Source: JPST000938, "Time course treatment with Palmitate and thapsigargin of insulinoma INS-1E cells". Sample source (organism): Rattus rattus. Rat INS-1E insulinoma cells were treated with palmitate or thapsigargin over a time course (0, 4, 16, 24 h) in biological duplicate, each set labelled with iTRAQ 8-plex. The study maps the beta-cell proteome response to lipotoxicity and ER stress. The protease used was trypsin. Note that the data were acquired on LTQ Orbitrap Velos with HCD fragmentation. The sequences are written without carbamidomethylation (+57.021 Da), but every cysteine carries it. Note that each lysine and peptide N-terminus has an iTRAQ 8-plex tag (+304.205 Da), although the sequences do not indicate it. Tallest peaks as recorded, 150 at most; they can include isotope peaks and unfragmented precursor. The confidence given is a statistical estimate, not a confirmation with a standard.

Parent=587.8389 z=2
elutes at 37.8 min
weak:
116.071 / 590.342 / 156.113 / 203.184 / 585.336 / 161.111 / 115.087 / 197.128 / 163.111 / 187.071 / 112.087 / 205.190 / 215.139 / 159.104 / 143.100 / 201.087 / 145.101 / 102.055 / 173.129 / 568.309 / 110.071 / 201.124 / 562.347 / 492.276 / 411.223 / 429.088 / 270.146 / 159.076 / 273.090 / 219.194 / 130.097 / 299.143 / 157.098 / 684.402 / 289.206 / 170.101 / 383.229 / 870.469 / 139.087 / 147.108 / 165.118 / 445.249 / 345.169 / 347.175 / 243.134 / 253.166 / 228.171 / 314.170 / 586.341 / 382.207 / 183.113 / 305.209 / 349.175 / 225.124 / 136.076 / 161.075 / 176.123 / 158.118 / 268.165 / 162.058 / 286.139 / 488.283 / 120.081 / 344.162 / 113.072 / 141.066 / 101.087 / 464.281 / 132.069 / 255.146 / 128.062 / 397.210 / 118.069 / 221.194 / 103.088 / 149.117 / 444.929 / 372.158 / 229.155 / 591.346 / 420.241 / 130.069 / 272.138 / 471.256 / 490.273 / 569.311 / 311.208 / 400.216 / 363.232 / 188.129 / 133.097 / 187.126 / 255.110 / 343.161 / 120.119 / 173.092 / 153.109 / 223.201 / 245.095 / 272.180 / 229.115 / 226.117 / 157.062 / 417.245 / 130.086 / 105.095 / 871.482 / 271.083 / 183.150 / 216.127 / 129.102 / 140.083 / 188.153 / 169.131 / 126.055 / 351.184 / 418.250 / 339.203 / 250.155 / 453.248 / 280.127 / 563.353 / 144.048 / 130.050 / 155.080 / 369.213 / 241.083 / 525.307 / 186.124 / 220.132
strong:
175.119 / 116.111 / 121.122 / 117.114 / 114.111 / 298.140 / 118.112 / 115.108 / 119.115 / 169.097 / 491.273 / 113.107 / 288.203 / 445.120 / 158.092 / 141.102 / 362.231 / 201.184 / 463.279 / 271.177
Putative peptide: GEVPAELR
P(correct): 99%
Chemical formula: C44[13C]7H87N14[15N]O16 | Precursor error: -2.4 ppm | Intensity explained: 62% | Bonds covered: 7 of 7 | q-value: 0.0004
Assigned peaks: 175.119 = y1, 116.111 = reporter ion, 121.122 = reporter ion, 117.114 = reporter ion, 114.111 = reporter ion, 298.140 = int(PAE), 118.112 = reporter ion, 115.108 = reporter ion, 119.115 = reporter ion, 491.273 = b2, 113.107 = reporter ion, 288.203 = y2, 158.092 = y1-NH3, 362.231 = b1, 463.279 = a2, 271.177 = y2-NH3, 590.342 = b3, 585.336 = y5, 112.087 = imm. R-NH3, 102.055 = imm. E, 568.309 = y5-NH3, 562.347 = a3, 492.276 = b2 13C, 411.223 = int(PAEL), 299.143 = int(PAE) 13C, 684.402 = y6, 289.206 = y2 13C, 314.170 = int(AEL), 586.341 = y5 13C, 305.209 = intact tag, 176.123 = y1 13C, 268.165 = int(VPA), 488.283 = y4, 464.281 = a2 13C, 397.210 = int(EVPA), 591.346 = b3 13C, 471.256 = y4-NH3, 569.311 = y5-NH3 13C, 400.216 = y3-NH3, 363.232 = b1 13C, 120.119 = reporter ion, 272.180 = y2-NH3 13C, 417.245 = y3, 280.127 = int(PAE-H2O), 563.353 = a3 13C